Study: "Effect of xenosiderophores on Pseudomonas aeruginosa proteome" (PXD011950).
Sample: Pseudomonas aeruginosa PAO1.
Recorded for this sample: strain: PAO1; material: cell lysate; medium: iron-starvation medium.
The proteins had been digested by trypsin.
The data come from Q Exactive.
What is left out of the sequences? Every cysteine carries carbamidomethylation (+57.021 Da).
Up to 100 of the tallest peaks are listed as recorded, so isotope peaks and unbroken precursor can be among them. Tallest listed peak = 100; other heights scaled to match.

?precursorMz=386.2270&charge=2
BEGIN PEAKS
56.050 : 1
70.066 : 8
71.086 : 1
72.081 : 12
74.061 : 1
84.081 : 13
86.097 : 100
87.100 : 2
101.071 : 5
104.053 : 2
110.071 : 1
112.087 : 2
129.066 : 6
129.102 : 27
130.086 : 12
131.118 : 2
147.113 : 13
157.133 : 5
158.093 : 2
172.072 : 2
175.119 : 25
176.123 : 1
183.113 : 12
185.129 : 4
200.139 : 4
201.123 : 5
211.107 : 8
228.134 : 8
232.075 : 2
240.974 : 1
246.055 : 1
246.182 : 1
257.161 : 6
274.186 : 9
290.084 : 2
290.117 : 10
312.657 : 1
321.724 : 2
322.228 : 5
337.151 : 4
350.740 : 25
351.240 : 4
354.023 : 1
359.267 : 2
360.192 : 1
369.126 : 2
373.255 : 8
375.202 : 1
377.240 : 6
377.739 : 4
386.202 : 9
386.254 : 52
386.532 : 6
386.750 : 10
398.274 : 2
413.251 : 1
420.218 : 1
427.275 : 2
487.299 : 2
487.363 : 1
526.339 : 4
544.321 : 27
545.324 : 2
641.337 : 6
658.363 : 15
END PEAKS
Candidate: LNGNVVR
Probability: 0.99
Matched intensity: 46%
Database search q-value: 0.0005
Protein match: Biotin carboxyl carrier protein of acetyl-CoA carboxylase (accB, P37799)
Protein positions: 78-84
Species: Pseudomonas aeruginosa
Measured neutral mass: 770.439 Da
Explained peaks: 86.097 = imm L/I, 544.321 = y5, 175.119 = y1, 658.363 = y6, 72.081 = imm V, 274.186 = y2, 373.255 = y3, 228.134 = b2, 211.107 = b2-NH3, 257.161 = a3, 641.337 = y6-NH3, 200.139 = a2, 87.100 = imm L/I iso1, 112.087 = imm R-NH3, 487.299 = y4, 545.324 = y5 iso1, 158.093 = y1-NH3, 172.072 = internal NG, 176.123 = y1 iso1
Likely also present: AGGVKLVK/2 at m/z 386.26, with 129.066 = b2, 147.113 = y1, 246.182 = y2, 359.267 = y3, 413.251 = b5, 487.363 = y4, 526.339 = b6